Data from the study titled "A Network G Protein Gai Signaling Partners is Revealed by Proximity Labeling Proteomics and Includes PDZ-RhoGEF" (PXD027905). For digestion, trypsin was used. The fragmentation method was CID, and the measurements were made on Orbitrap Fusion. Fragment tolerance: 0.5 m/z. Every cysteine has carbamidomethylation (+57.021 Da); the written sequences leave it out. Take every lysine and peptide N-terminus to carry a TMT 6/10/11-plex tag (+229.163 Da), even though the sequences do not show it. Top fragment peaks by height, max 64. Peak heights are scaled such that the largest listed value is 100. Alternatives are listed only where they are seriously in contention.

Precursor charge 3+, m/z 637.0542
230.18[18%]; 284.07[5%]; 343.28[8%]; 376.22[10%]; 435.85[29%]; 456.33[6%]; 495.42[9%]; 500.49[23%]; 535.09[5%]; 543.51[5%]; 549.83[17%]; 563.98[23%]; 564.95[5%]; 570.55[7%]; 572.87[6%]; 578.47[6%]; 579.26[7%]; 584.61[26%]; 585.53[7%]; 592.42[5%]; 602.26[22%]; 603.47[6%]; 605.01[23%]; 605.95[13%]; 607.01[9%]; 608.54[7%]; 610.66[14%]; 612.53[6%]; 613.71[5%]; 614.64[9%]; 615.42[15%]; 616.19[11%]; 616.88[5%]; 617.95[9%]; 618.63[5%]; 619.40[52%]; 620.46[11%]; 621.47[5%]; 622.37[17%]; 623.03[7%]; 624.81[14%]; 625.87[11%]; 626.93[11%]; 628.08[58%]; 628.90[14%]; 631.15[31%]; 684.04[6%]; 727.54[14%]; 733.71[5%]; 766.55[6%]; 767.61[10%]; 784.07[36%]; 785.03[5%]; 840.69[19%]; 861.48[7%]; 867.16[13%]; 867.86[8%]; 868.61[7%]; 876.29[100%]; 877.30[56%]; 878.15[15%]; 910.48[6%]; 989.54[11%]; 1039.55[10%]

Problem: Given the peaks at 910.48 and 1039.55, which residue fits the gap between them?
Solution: The two peaks differ by 129.07; this matches glutamate (E), residue mass 129.04.

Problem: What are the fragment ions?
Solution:
ion	m/z
y9^2	784.07
p-H2O^3	631.15
y3^2	435.85
y4^2	500.49
y6^2	615.42
y8^2	727.54
y1	376.22
b9^2	767.61
b7	1039.55
b1	343.28
y7^2	684.04
b6	910.48
y2	733.71
b3	543.51

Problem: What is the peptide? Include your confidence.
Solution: ILSHTEEHKK [almost certain]

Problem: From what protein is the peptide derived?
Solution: Very-long-chain (3R)-3-hydroxyacyl-CoA dehydratase 2 (HACD2, Q6Y1H2), residues 243 to 252.

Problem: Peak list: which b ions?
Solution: b1, b3, b6, b7 and b9.